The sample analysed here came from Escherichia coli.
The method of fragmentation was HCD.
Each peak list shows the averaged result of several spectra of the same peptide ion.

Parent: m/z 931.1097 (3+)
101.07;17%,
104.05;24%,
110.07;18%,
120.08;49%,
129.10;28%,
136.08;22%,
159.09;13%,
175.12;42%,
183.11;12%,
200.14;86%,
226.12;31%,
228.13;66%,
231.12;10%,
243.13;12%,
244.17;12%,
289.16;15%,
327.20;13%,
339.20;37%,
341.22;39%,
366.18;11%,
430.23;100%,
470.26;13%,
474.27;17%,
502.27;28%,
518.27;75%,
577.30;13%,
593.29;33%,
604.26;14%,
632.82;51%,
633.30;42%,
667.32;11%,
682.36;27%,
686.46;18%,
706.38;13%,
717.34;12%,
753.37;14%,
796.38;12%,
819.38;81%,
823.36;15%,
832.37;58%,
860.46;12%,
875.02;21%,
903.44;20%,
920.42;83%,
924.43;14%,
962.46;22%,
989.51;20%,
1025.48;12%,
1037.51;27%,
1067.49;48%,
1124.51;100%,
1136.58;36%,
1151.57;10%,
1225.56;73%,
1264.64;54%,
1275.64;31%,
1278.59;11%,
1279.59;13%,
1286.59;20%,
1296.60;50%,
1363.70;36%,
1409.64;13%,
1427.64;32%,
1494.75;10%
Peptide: NLLEPHGVEFQ(+0.98)VMATGFTWDTQNR
Estimated probability: 0.99
Modifications: deamidation on Q11
Formula: C124H183N33O39S
Calculated mass: 2790.3072 Da
Share of listed intensity explained: 56%
Bonds covered: 17 of 23
Organism: Escherichia coli
Stretches of unproven order: N1-L2, P5-V8, Q11-V12, T21-Q22
Ions assigned: imm. Q = 101.07, imm. M = 104.05, imm. H = 110.07, imm. F = 120.08, imm. W = 159.09, y1 = 175.12, a2 = 200.14, b2 = 228.13, internal-VM = 231.12, internal-LE = 243.13, y2 = 289.16, b3 = 341.22, b4 = 470.26, y4 = 518.27, y5 = 633.30, internal-PHGVEF = 667.32, y6 = 819.38, b8 = 860.46, y7 = 920.42, b9 = 989.51, y8 = 1067.49, y9 = 1124.51, b10 = 1136.58, y10 = 1225.56, y11-H2O = 1278.59, y11-H2O isotope = 1279.59, y11 = 1296.60, y12-H2O = 1409.64, y12 = 1427.64